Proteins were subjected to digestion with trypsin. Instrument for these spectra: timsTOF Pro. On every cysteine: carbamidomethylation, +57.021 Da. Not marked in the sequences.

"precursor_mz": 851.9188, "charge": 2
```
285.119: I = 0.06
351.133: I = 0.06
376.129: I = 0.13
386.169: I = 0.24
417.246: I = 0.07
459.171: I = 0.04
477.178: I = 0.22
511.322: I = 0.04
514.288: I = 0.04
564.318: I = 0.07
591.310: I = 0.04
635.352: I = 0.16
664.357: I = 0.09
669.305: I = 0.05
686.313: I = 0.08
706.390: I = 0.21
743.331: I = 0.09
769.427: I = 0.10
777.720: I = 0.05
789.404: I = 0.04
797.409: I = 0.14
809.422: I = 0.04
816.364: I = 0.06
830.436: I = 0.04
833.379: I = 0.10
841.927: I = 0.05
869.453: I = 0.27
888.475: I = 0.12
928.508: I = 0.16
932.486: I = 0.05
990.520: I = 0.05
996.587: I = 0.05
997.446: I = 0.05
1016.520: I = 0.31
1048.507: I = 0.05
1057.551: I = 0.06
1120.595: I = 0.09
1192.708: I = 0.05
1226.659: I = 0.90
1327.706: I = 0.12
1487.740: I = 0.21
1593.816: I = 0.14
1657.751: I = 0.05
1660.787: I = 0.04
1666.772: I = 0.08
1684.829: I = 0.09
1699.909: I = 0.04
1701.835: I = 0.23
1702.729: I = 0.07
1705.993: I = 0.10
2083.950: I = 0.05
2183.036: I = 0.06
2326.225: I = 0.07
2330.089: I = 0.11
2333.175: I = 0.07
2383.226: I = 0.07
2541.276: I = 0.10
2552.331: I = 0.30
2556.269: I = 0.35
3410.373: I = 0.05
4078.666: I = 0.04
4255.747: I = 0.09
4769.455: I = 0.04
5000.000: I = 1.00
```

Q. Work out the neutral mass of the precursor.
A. (m/z − 1.00728) × 2 = 1701.823 Da.

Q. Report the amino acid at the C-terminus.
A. Arginine, R.

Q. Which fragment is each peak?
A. 1226.659: y10; 1016.520: y8; 869.453: y7; 477.178: b4; 706.390: y6; 1487.740: y12; 635.352: y5; 376.129: b3; 1327.706: y11; 664.357: y11++; 564.318: y4; 417.246: y3; 816.364: b7-H2O; 669.305: b6-H2O; 997.446: b8; 459.171: b4-H2O

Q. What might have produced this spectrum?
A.
1. SQCTPLFYAAFELR [99%]